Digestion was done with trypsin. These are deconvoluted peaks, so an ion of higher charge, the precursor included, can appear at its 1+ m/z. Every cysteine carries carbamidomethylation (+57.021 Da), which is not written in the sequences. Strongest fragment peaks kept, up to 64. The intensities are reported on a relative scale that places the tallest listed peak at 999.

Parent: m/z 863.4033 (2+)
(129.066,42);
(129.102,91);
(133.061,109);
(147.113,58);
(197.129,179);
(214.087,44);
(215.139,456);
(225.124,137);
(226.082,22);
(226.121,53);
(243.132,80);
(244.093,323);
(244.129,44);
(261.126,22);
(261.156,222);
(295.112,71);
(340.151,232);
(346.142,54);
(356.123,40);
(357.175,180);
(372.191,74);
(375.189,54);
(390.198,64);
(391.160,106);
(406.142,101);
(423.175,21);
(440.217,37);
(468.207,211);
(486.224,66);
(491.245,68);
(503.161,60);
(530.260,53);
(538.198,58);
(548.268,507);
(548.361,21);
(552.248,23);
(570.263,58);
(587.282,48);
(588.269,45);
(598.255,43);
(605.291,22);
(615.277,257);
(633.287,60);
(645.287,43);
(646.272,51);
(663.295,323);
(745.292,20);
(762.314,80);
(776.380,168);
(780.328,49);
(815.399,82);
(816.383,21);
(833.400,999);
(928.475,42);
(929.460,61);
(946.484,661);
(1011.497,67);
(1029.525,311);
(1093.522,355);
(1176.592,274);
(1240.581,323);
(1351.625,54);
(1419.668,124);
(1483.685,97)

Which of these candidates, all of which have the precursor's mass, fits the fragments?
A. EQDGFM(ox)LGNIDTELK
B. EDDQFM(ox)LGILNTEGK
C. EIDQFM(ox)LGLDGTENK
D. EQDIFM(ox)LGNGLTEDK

Candidate C: EIDQFM(ox)LGLDGTENK. Matched b and y ions: 1 for A, 2 for B, 16 for C and 9 for D.

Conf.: 0.99
Labelled peaks: 147.113 -> y1, 261.156 -> y2, 390.198 -> y3, 491.245 -> y4, 548.268 -> y5, 663.295 -> y6, 776.380 -> y7, 833.400 -> y8, 946.484 -> y9, 1093.522 -> y10, 1240.581 -> y11, 1483.685 -> y13, 243.132 -> b2, 486.224 -> b4, 633.287 -> b5, 780.328 -> b6, 129.102 -> y1-H2O, 244.129 -> y2-NH3, 372.191 -> y3-H2O, 530.260 -> y5-H2O, 645.287 -> y6-H2O, 646.272 -> y6-NH3, 815.399 -> y8-H2O, 816.383 -> y8-NH3, 928.475 -> y9-H2O, 929.460 -> y9-NH3, 1029.525 -> y10-CH4SO, 1176.592 -> y11-CH4SO, 1351.625 -> y12-NH3, 1419.668 -> y13-CH4SO, 225.124 -> b2-H2O, 340.151 -> b3-H2O, 468.207 -> b4-H2O, 615.277 -> b5-H2O, 762.314 -> b6-H2O, 215.139 -> a2, 605.291 -> a5, 244.093 -> internal-DQ, 261.126 -> internal-M(ox)L, 295.112 -> internal-FM(ox), 357.175 -> internal-IDQ, 391.160 -> internal-DQF, 538.198 -> internal-DQFM(ox)